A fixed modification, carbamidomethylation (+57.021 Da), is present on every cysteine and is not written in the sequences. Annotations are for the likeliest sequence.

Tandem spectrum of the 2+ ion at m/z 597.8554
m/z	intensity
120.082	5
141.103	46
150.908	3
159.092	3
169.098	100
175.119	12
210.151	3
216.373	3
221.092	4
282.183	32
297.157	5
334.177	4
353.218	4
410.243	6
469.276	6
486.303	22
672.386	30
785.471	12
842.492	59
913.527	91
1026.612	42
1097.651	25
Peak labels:
mz,ion
175.119,y1
486.303,y4
672.386,y5
785.471,y6
842.492,y7
913.527,y8
1026.612,y9
1097.651,y10
169.098,b2
282.183,b3
353.218,b4
410.243,b5
469.276,y4-NH3
141.103,a2
159.092,imm. W
Top hit: PAIAGIWPTLR, confident, 99%
Calculated mass: 1193.6921 Da | Share of listed intensity explained: 94% | Backbone bonds with an ion: 8 of 10 | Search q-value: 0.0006 | Organism: Brucella abortus | Order taken from the database: P8-L10

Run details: In terms of species, the sample is from Brucella abortus. Sample details: strain: 104-M; material: cells. Enzyme: trypsin. Acquisition was done on Q Exactive.